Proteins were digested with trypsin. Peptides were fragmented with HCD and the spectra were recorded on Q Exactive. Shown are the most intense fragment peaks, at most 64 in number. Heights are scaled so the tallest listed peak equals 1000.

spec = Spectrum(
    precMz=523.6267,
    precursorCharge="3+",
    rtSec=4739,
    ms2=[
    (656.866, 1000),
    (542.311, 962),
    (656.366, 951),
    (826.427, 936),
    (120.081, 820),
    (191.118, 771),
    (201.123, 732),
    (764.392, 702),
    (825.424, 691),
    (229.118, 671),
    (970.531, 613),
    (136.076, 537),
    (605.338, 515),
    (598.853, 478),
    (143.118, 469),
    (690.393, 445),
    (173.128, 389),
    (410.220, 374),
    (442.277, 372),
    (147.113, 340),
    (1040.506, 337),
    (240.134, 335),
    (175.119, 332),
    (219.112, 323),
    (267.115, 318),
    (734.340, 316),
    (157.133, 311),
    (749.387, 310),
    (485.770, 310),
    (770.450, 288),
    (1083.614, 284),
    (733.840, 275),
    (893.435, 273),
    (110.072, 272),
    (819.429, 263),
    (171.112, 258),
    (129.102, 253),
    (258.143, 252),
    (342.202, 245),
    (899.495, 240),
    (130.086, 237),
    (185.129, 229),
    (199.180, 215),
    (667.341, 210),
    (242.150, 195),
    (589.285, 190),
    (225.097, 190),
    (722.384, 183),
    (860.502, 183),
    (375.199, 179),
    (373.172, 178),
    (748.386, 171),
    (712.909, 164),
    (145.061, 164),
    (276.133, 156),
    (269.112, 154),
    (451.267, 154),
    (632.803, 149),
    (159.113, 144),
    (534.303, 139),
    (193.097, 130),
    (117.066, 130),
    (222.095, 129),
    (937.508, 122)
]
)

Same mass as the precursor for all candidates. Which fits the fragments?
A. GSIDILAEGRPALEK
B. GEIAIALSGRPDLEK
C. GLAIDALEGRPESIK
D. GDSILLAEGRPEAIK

Final answer: A, GSIDILAEGRPALEK. b and y ions matched in the spectrum: 13 for A, 1 for B, 3 for C and 9 for D.

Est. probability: 99%
Identified fragments: {"117.066": "a2", "129.102": "y1-H2O", "130.086": "y1-NH3", "145.061": "b2", "147.113": "y1", "240.134": "b3-H2O", "258.143": "b3", "342.202": "int IDI", "373.172": "b4", "485.770": "y9^2+", "542.311": "y10^2+", "598.853": "y11^2+", "656.366": "y12^2+", "656.866": "y12^2+ isotope", "712.909": "y13^2+", "770.450": "y7", "899.495": "y8", "970.531": "y9", "1083.614": "y10"}
Further peaks fit a co-eluting peptide: VAMSHFEPSEYIR, 3+, precursor 522.59. Ions: b2 171.112, y1 175.119, y3 451.267, y5 667.341, y6 764.392, y7 893.435, y8 1040.506